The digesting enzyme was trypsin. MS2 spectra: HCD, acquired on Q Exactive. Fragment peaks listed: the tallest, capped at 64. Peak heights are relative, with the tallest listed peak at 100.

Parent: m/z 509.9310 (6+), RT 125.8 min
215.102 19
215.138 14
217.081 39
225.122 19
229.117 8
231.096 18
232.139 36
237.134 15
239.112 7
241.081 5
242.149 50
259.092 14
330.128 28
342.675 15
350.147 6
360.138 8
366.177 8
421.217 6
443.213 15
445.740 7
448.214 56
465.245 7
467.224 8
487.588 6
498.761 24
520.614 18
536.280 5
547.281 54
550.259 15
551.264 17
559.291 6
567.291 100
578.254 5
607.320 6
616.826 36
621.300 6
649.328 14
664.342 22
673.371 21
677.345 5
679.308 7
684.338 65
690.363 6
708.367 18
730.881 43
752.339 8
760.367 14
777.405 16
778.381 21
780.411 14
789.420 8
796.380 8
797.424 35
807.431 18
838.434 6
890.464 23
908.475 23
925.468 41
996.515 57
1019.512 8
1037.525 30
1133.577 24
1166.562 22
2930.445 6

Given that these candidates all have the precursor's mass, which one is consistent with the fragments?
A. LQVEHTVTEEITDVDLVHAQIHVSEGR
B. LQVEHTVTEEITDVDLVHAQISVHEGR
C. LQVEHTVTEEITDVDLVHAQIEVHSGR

Candidate A, LQVEHTVTEEITDVDLVHAQIHVSEGR. The b and y ion matches total 24 for A, 22 for B and 22 for C.

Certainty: 99%
Explained peaks: {"y2": 232.14, "y4": 448.21, "y5": 547.28, "y6": 684.34, "y6++": 342.68, "y7": 797.42, "y8": 925.47, "y9": 996.52, "y9++": 498.76, "y10": 1133.58, "y10++": 567.29, "y11++": 616.83, "y12++": 673.37, "y13++": 730.88, "y13+++": 487.59, "y14++": 780.41, "y14+++": 520.61, "b2": 242.15, "b5": 607.32, "b6": 708.37, "b7": 807.43, "b8": 908.48, "b9": 1037.53, "b10": 1166.56, "b2-NH3": 225.12, "b6-H2O": 690.36, "b7-H2O": 789.42, "b8-H2O": 890.46, "b8-H2O++": 445.74, "b9-H2O": 1019.51, "internal DV": 215.10, "internal IT": 215.14, "internal TD": 217.08, "internal VE": 229.12, "internal TE": 231.10, "internal VH": 237.13, "internal HT": 239.11, "internal EE-H2O": 241.08, "internal EE": 259.09, "internal DVD": 330.13, "internal TEE": 360.14, "internal VEH": 366.18, "internal DVDL": 443.21, "internal DLVH": 465.25, "internal VEHT": 467.22}